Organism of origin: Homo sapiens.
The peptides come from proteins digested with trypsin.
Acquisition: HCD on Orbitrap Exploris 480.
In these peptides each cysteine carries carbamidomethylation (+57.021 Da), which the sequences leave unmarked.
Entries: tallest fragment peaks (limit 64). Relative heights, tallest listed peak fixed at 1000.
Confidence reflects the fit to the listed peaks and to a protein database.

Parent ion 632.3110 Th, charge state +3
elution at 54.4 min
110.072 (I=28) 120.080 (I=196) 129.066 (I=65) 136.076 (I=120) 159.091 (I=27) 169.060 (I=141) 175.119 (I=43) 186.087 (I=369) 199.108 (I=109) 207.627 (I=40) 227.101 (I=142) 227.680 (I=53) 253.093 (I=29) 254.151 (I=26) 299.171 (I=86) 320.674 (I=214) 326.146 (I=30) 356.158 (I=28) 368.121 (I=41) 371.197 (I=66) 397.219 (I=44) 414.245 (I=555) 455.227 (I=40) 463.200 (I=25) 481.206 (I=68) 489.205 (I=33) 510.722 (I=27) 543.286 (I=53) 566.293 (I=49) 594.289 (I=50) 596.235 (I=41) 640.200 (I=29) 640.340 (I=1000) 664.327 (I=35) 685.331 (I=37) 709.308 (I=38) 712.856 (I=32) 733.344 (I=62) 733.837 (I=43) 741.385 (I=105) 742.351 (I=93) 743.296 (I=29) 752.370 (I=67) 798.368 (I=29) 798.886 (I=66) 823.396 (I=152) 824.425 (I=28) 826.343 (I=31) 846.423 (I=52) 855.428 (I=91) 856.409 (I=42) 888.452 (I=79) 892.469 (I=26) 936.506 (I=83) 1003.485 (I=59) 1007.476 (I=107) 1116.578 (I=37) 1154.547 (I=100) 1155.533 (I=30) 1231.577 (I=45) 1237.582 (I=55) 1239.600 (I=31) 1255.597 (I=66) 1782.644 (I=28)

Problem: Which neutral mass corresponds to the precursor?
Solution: That works out to 1893.911 Da: (m/z − 1.00728) × 3.

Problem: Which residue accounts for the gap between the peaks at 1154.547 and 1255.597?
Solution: Gap: 101.050 | Match: threonine (T) | Residue mass: 101.048

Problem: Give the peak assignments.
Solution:
ion	m/z
y6	640.340
y4	414.245
b2	186.087
y6 2+	320.674
Imm-F	120.080
int(PE)	227.101
b2-NH3	169.060
int(TP)	199.108
b9	1007.476
y7	741.385
b10	1154.547
y13 2+	742.351
y15 2+	855.428
b3	299.171
y8	888.452
int(LDHD)	481.206
b11	1255.597
y7 2+	371.197
y14 2+	798.886
y13-H2O 2+	733.344
y9	1003.485
b11-H2O	1237.582
y5	543.286
y15-H2O 2+	846.423
y4-NH3	397.219
y1	175.119
y13-NH3 2+	733.837
int(DHD)	368.121
y4 2+	207.627
y10	1116.578
int(DH)	253.093
Imm-H	110.072

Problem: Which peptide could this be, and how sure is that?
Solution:
1) GQLLDHDLDFTPEPAAR - 0.99

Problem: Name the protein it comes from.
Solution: Myeloperoxidase (MPO, P05164), residues 256 to 272.

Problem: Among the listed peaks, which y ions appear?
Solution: y1, y4, y5, y6, y7, y8, y9, y10, y13, y14 and y15.